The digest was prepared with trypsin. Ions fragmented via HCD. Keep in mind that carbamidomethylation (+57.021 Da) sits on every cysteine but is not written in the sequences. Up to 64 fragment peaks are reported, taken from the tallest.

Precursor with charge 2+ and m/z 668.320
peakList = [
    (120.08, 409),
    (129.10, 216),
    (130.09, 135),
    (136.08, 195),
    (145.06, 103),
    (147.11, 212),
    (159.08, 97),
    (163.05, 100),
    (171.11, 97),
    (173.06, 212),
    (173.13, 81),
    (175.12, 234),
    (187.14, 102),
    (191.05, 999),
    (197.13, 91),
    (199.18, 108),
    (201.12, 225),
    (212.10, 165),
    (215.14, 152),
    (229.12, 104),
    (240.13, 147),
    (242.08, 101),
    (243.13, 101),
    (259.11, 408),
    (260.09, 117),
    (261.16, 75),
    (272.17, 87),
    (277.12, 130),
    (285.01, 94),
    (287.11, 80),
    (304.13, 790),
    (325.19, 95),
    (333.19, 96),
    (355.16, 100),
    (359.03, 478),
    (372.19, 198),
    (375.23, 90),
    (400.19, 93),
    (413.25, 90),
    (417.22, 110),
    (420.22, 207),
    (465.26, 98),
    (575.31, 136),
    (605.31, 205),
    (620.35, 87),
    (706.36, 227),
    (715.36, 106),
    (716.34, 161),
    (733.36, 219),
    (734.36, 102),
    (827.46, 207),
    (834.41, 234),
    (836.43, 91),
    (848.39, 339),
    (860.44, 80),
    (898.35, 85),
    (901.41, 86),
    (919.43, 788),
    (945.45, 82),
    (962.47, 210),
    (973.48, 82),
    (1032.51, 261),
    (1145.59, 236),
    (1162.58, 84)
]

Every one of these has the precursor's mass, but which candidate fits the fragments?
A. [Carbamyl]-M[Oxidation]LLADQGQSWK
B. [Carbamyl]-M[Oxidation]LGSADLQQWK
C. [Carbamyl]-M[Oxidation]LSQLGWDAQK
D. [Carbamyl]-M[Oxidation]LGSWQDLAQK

A = [Carbamyl]-M[Oxidation]LLADQGQSWK. Number of matched b and y ions: 12 for A, 6 for B, 5 for C and 5 for D.

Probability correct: 0.99
Matched peaks:
m/z 191.05: b1
m/z 304.13: b2
m/z 919.43: y8
m/z 848.39: y7
m/z 1032.51: y9
m/z 1145.59: y10
m/z 733.36: y6
m/z 129.10: y1-H2O
m/z 147.11: y1
m/z 420.22: y3
m/z 605.31: y5
m/z 716.34: y6-NH3
m/z 240.13: b2-CH4SO
m/z 130.09: y1-NH3
m/z 417.22: b3
m/z 163.05: a1
m/z 333.19: y2
m/z 901.41: y8-H2O